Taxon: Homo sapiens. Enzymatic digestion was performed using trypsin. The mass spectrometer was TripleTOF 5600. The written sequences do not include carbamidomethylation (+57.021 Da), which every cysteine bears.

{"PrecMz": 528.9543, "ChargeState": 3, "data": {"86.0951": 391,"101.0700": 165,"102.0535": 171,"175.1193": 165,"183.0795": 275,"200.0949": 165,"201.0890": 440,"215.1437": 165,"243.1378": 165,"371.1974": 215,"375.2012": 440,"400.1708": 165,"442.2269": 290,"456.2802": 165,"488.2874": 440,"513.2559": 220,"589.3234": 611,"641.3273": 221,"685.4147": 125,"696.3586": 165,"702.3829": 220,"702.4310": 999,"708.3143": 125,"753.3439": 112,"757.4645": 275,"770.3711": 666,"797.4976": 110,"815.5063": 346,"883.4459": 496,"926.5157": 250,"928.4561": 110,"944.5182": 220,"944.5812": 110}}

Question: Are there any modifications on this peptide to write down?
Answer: No modifications to list.

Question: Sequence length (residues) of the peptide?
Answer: 14 residues long.

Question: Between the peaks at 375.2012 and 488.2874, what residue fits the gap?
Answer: A difference of 113.0862 is observed; it matches leucine or isoleucine (L/I), residue mass 113.0841.

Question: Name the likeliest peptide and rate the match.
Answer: AQAELQELLTIAER
Confidence: confident
Not ruled out: -

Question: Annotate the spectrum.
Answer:
86.10  imm L/I
101.07  imm Q
175.12  y1
183.08  b2-NH3
201.09  int. AE
375.20  y3
488.29  y4
589.32  y5
641.33  b6
753.34  b7-NH3
770.37  b7
797.50  y7-H2O
815.51  y7
883.45  b8
926.52  y8-H2O

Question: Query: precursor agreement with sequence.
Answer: The calculated m/z equals 528.9579; accordingly, the error equals -6.8 ppm.

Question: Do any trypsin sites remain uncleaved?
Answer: None were missed.

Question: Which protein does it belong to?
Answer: Lysine-specific demethylase 5C (KDM5C, P41229), residues 969 to 982.

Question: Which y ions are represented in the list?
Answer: y1, y3, y4, y5 and y7.